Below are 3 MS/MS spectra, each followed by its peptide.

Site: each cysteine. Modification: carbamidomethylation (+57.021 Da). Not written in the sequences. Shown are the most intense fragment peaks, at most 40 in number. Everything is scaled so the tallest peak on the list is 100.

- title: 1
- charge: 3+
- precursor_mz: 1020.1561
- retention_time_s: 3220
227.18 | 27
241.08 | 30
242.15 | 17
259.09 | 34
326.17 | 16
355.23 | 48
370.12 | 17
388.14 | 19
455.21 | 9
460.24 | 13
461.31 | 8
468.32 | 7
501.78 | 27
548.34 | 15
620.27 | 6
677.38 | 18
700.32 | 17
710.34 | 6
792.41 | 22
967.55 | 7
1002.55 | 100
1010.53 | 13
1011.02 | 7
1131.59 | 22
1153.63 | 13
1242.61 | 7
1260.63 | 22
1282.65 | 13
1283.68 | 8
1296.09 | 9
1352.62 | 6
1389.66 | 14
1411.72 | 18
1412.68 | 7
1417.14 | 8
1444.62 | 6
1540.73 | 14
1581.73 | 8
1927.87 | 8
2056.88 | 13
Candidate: LLQIIDRDGEEEEEEEEPLDESSVKK (0.99)
Modifications: none | Formula: C128H208N32O54 | Explained intensity: 85% | Bonds covered: 16 of 25 | Source protein: Beta-catenin-like protein 1 (CTNNBL1, Q8WYA6) | Organism: Homo sapiens | Residues whose order the peaks leave open: I5-D8, G9-E10, P18-L19, S23-K26
Annotated peaks: 461.31 -> y4, 548.34 -> y5, 677.38 -> y6, 792.41 -> y7, 1002.55 -> y9, 501.78 -> y9²⁺, 1131.59 -> y10, 1260.63 -> y11, 1389.66 -> y12, 1296.09 -> y22²⁺, 1352.62 -> y23²⁺, 227.18 -> b2, 355.23 -> b3, 468.32 -> b4, 967.55 -> b8, 1153.63 -> b10, 1282.65 -> b11, 1411.72 -> b12, 1540.73 -> b13, 1927.87 -> b16, 2056.88 -> b17, 1242.61 -> y11-H2O, 241.08 -> int EE-H2O, 242.15 -> int LQ, 259.09 -> int EE, 326.17 -> int PLD, 370.12 -> int EEE-H2O, 388.14 -> int EEE, 455.21 -> int EPLD

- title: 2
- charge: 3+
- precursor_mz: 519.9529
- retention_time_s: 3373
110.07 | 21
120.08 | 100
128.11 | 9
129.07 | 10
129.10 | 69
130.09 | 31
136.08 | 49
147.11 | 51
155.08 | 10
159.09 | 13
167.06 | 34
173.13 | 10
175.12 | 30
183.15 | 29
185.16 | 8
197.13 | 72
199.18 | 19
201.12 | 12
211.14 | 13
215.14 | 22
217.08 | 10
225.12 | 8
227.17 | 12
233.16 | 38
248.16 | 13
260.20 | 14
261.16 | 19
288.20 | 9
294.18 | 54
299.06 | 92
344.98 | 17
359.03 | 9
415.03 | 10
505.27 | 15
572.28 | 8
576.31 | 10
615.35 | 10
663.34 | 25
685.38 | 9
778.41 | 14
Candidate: LLLCGGAPLSATTQR (0.90)
Modifications: only the fixed ones | Formula: C66H116N20O21S | Explained intensity: 12% | Bonds covered: 6 of 14 | Source protein: Fatty acid CoA ligase Acsl3 (ACSL3, O95573) | Organism: Homo sapiens | Residues whose order the peaks leave open: L3-A7, P8-L9, T12-Q14
Annotated peaks: 175.12 -> y1, 505.27 -> y4, 576.31 -> y5, 663.34 -> y6, 227.17 -> b2, 685.38 -> b7, 199.18 -> a2

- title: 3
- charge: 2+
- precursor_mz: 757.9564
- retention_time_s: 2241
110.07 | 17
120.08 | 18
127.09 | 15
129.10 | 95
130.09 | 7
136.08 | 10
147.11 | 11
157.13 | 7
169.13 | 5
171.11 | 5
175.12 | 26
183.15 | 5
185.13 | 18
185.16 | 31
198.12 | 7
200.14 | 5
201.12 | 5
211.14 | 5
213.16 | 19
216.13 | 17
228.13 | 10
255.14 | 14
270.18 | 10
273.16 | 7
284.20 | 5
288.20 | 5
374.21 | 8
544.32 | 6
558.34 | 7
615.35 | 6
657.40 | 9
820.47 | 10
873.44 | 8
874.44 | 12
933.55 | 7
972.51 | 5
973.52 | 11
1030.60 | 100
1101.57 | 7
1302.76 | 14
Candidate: IVGSKPLYVALAQR (0.99)
Modifications: none | Formula: C70H119N19O18 | Explained intensity: 53% | Bonds covered: 9 of 13 | Source protein: Polyadenylate-binding protein 4 (PABPC4, Q13310) | Organism: Homo sapiens | Residues whose order the peaks leave open: I1-V2, S4-K5, A10-L11, A12-Q13
Annotated peaks: 175.12 -> y1, 374.21 -> y3, 558.34 -> y5, 657.40 -> y6, 820.47 -> y7, 933.55 -> y8, 1030.60 -> y9, 1302.76 -> y12, 213.16 -> b2, 270.18 -> b3, 185.16 -> a2, 171.11 -> int VA, 183.15 -> int PL-CO, 198.12 -> int SK-H2O, 211.14 -> int PL, 216.13 -> int SK, 255.14 -> int GSK-H2O, 273.16 -> int GSK, 136.08 -> imm. Y
Another precursor seems to contribute: LAVQQVEEAQQLR, 2+, precursor 756.42. Ions: 185.13 -> b2, 284.20 -> b3, 288.20 -> y2, 544.32 -> y4, 615.35 -> y5, 873.44 -> y7, 972.51 -> y8

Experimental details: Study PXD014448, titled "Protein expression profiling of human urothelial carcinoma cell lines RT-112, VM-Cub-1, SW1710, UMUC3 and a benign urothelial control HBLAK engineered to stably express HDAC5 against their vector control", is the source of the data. Sampled organism(s): Homo sapiens. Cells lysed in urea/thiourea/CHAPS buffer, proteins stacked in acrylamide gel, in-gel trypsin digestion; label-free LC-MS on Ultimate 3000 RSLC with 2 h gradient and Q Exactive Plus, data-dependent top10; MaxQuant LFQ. Cleavage enzyme: trypsin. Spectra were acquired by HCD fragmentation.